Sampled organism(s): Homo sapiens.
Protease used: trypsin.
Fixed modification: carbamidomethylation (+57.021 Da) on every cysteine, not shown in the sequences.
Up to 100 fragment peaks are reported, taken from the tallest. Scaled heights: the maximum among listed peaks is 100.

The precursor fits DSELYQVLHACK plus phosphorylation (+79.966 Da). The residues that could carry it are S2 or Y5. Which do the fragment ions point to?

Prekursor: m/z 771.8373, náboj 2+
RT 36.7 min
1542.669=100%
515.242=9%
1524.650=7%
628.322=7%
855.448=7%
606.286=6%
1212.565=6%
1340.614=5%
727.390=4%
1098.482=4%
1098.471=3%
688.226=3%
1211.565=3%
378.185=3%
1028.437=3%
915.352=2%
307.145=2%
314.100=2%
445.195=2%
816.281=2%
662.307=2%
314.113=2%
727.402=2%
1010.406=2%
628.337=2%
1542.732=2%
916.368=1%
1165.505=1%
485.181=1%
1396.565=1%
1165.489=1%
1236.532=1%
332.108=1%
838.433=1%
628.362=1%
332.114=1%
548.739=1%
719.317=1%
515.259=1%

Y5 fits y9(2+) at 606.286, y8 at 1098.482 and y10 at 1340.614; the alternative, S2, fails to. The modification lies on Y5, hence DSELY(ph)QVLHACK.

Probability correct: 99%
What each peak is: 307.15 -> y2, 314.10 -> b3-H2O, 332.11 -> b3, 378.19 -> y3, 445.20 -> b4, 485.18 -> internal LY(ph)Q, 515.24 -> y4, 606.29 -> y9(2+), 628.32 -> y5, 688.23 -> b5, 727.39 -> y6, 816.28 -> b6, 838.43 -> y7-NH3, 855.45 -> y7, 915.35 -> b7, 1028.44 -> b8, 1098.48 -> y8, 1165.49 -> b9, 1211.57 -> y9, 1236.53 -> b10, 1340.61 -> y10, 1396.57 -> b11, 1542.67 -> precursor